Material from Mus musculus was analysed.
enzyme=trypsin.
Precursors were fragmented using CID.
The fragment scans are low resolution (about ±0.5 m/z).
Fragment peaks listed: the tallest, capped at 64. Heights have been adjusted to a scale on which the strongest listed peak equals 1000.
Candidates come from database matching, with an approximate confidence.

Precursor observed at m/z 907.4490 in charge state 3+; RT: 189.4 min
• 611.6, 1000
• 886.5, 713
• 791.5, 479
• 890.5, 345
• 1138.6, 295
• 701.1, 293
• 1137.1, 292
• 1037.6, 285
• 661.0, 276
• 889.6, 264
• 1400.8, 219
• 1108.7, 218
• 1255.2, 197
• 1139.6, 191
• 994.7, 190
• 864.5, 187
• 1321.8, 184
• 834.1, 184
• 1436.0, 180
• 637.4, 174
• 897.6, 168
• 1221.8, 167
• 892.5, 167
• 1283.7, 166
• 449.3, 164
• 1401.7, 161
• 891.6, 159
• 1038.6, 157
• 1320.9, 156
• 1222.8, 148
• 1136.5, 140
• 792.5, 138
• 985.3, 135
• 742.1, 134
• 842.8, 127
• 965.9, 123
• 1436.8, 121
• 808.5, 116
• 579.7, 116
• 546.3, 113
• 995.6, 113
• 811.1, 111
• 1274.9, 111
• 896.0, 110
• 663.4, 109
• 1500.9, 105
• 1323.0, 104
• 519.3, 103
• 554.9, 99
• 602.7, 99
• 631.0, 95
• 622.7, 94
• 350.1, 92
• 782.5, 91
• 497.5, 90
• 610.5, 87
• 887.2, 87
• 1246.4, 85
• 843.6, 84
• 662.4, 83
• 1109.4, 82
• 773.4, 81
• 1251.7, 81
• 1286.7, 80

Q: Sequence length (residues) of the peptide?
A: 22 residues long.

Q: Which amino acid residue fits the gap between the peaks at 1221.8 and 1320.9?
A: The distance between the peaks is 99.1, which fits the residue mass of valine (V), 99.1.

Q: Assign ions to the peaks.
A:
- b9++, 611.6
- y7, 791.5
- y8, 890.5
- y10, 1138.6
- y12++, 701.1
- y9, 1037.6
- y12, 1400.8
- b8, 1108.7
- y10 M+1, 1139.6
- b7, 994.7
- b3, 637.4
- b9, 1221.8
- y4, 449.3
- y12 M+1, 1401.7
- y8 M+1, 891.6
- y9 M+1, 1038.6
- b10, 1320.9
- b9 M+1, 1222.8
- y7 M+1, 792.5
- b13++, 842.8
- b15++, 965.9
- b5, 808.5
- b7 M+1, 995.6
- y3, 350.1
- y6, 662.4
- y7-H2O, 773.4

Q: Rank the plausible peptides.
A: (tmt)-FM(ox)IGNGENLVDFTFVENVVHGH
Match confidence: 99%

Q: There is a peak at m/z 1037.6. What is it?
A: The ion at m/z 1037.6 is y9, corresponding to the last 9 residues (FVENVVHGH), charge 1+.

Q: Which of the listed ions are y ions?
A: y3, y4, y6, y7, y8, y9, y10 and y12.

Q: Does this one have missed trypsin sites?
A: No missed cleavages.

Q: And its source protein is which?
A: Sterol-4-alpha-carboxylate 3-dehydrogenase, decarboxylating (Nsdhl, Q9R1J0), residues 215 to 236.